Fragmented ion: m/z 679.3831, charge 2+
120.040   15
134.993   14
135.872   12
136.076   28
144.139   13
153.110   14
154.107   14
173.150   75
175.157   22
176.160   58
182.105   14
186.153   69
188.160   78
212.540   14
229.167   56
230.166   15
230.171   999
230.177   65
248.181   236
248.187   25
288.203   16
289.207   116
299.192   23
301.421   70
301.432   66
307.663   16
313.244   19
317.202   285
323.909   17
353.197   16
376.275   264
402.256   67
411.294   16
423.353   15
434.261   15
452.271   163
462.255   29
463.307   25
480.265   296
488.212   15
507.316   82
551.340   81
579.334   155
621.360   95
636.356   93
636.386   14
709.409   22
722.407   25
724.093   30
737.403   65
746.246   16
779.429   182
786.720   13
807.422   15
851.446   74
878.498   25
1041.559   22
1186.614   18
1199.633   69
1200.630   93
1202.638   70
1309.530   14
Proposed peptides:
1. (tmt)-SYVGTNMK(tmt)	0.99
Modified residues: a TMT 6/10/11-plex tag on the N-terminus and a TMT 6/10/11-plex tag on K8; Formula: C54[13C]8H102N12[15N]2O17S; Calculated mass: 1356.7477 Da; Species: Mus musculus; Precursor neutral mass: 1356.752 Da; Order not shown by the fragments: none
Annotated peaks:
120.040   15 <n/a>
134.993   14 <n/a>
135.872   12 <n/a>
136.076   28 <imm(Y)>
144.139   13 <n/a>
153.110   14 <n/a>
154.107   14 <n/a>
173.150   75 <n/a>
175.157   22 <n/a>
176.160   58 <n/a>
182.105   14 <n/a>
186.153   69 <n/a>
188.160   78 <n/a>
212.540   14 <n/a>
229.167   56 <n/a>
230.166   15 <n/a>
230.171   999 <tag ion>
230.177   65 <n/a>
248.181   236 <n/a>
248.187   25 <n/a>
288.203   16 <n/a>
289.207   116 <a1>
299.192   23 <n/a>
301.421   70 <n/a>
301.432   66 <n/a>
307.663   16 <n/a>
313.244   19 <n/a>
317.202   285 <b1>
323.909   17 <n/a>
353.197   16 <y4-NH3(2+)>
376.275   264 <y1>
402.256   67 <n/a>
411.294   16 <n/a>
423.353   15 <n/a>
434.261   15 <n/a>
452.271   163 <a2>
462.255   29 <b2-H2O>
463.307   25 <n/a>
480.265   296 <b2>
488.212   15 <n/a>
507.316   82 <y2>
551.340   81 <a3>
579.334   155 <b3>
621.360   95 <y3>
636.356   93 <b4>
636.386   14 <n/a>
709.409   22 <a5>
722.407   25 <y4>
724.093   30 <n/a>
737.403   65 <b5>
746.246   16 <n/a>
779.429   182 <y5>
786.720   13 <n/a>
807.422   15 <n/a>
851.446   74 <b6>
878.498   25 <y6>
1041.559   22 <y7>
1186.614   18 <n/a>
1199.633   69 <n/a>
1200.630   93 <n/a>
1202.638   70 <n/a>
1309.530   14 <n/a>

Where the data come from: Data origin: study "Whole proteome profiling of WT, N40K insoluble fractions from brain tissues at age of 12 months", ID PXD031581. Organism of origin: Mus musculus. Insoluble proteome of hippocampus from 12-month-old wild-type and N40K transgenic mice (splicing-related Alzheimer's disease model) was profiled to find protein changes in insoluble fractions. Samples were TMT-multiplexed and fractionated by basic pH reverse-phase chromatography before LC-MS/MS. Experimental condition: run type: fraction series; material: hippocampus; time: 12 months of age; extract: RIPA-insoluble fraction (8 M urea, 2% SDS); tmt mix: wild type and N40K transgenic; fraction: 15. Proteolytic enzyme: trypsin. Measured on Q Exactive HF (HCD).